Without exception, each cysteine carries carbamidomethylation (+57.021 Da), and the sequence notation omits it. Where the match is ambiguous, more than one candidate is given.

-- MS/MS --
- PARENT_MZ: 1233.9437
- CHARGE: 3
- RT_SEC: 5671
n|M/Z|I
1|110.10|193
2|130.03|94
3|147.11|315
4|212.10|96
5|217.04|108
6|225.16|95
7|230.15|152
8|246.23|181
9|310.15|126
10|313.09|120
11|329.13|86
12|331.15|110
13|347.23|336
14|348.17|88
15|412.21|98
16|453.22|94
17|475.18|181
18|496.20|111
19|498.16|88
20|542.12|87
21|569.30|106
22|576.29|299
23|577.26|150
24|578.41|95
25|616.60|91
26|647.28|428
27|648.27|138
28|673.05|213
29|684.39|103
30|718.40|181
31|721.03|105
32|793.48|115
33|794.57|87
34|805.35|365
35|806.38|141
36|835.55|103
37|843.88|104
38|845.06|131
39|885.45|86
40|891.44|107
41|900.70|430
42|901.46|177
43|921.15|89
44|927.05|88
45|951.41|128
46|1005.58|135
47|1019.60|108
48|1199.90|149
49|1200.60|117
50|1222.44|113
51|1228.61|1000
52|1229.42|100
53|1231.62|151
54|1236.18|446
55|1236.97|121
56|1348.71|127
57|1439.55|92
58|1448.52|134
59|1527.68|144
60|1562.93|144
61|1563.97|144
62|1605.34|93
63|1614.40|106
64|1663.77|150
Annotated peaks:
147.11  y1
246.23  y2
347.23  y3
475.18  y4
576.29  y5
718.40  y7
805.35  y8
1005.58  y10
1231.62  y12
616.60  y12^2
900.70  y17^2
1605.34  y30^2
673.05  b12^2
793.48  b14^2
843.88  b15^2
951.41  b17^2
1019.60  b18^2
1199.90  b21^2
1448.52  b26^2
1562.93  b29^2
130.03  y1-NH3
329.13  y3-H2O
891.44  y17-H2O^2
217.04  a2
647.28  b5 or y6
1527.68  b28^2 or y29^2
110.10  immonium H
577.26  y5+i
806.38  y8+i
Sequence: MLMDRPTQSNIGIQTVDHSLCAPETVSAATQTVK, probability 0.99
Elemental formula: C154H259N45O54S3
Calculated mass: 3698.8066 Da
Precursor mass error: +0.7 ppm
Share of listed intensity explained: 51%
Cleavages seen: 16 of 33
Measured neutral mass: 3698.809 Da

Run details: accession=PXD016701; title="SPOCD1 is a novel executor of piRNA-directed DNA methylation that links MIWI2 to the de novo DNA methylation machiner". Sample species: Mus musculus. Sample details: material: foetal testis; time: embryonic day 16.5; genotype: Spocd1 HA-tagged (Spocd1HA/+); treatment: benzonase; extract: anti-HA immunoprecipitation. Digestion: trypsin. Spectra were acquired by HCD fragmentation; the instrument was Orbitrap Fusion Lumos. Low-resolution MS/MS; allow 0.5 m/z on fragment masses.